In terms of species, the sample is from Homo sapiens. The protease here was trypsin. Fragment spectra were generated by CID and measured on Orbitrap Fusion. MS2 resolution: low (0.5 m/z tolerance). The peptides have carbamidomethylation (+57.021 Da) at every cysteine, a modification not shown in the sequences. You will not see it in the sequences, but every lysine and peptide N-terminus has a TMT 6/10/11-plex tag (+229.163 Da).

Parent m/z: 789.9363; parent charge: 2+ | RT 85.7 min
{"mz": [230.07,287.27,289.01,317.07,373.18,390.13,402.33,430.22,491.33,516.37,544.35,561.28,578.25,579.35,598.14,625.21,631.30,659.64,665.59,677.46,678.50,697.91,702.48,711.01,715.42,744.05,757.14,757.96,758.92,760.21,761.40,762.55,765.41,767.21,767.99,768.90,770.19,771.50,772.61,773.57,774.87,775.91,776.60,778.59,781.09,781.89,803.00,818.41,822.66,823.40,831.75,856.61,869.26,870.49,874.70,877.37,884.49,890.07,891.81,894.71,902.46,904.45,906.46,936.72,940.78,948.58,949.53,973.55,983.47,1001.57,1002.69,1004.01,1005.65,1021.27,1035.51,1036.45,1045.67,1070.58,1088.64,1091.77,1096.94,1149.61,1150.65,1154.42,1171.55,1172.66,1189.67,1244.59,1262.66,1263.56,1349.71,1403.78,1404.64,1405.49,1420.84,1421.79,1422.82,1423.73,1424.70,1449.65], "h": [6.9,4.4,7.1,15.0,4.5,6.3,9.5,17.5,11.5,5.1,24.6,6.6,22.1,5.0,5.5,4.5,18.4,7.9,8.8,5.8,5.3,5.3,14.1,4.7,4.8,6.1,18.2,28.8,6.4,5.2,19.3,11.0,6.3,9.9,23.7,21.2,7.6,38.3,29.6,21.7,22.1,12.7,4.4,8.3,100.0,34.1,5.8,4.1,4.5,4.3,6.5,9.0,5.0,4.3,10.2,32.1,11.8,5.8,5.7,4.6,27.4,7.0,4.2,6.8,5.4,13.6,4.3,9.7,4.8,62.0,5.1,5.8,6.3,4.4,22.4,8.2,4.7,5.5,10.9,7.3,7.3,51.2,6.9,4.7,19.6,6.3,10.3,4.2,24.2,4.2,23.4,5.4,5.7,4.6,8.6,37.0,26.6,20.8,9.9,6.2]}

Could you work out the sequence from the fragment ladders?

The precursor at m/z 789.9363, charge 2+, has a neutral mass of 1577.858 Da.

The y ions, taken from the C-terminus, build up from water plus a proton (19.018):
y 390.13: +371.11 = a gap that this step does not resolve
y 491.33: +101.20 = T
y 578.25: +86.92 = S
y 677.46: +99.21 = V
y 877.37: +199.91 = tentatively A + E, or L/I + S, or T + V, order unknown
y 948.58: +71.21 = A
y 1035.51: +86.93 = S
y 1149.61: +114.10 = N
y 1262.66: +113.05 = L/I
Delta (MH+ - last y): 316.21 = S with the terminal +229.16

b series from the N-terminal end, starting value H+ (1.007):
b1 317.07: +316.06 = S with the terminal +229.16
b2 430.22: +113.15 = L/I
b3 544.35: +114.13 = N
b4 631.30: +86.95 = S
b5 702.48: +71.18 = A
b7 902.46: +199.98 = tentatively A + E, or L/I + S, or T + V, order unknown
b8 1001.57: +99.11 = V
b9 1088.64: +87.07 = S
b10 1189.67: +101.03 = T
b12 1404.64: +214.97 = tentatively N + T, or Q + S, order unknown
MH+ minus water minus the last b ion: 156.21 = R

Together the steps give SLNSA{199.98}VST{214.97}R, with each open stretch written as its mass. L = Leu or Ile.

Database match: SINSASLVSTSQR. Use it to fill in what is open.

199.98: SL, 200.116 by calculation
214.97: SQ, 215.091 by calculation
Peptide mass: 1577.858 Da (calculated).

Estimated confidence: 99%
Interpreted peaks: b1 = 317.07, y3-NH3 = 373.18, y3 = 390.13, a2 = 402.33, b2 = 430.22, y4 = 491.33, a3 = 516.37, b3 = 544.35, y5-NH3 = 561.28, y5 = 578.25, y5 13C = 579.35, b4 = 631.30, y6 = 677.46, b5 = 702.48, a6 = 761.40, precursor-H2O 2+ = 781.09, y8 = 877.37, b7-H2O = 884.49, b7 = 902.46, y9 = 948.58, y9 13C = 949.53, a8 = 973.55, b8-H2O = 983.47, b8 = 1001.57, b8 13C = 1002.69, y10 = 1035.51, y10 13C = 1036.45, b9-H2O = 1070.58, b9 = 1088.64, y11 = 1149.61, y11 13C = 1150.65, b10-H2O = 1171.55, b10 = 1189.67, y12-H2O = 1244.59, y12 = 1262.66, y12 13C = 1263.56, b12 = 1404.64, b12 13C = 1405.49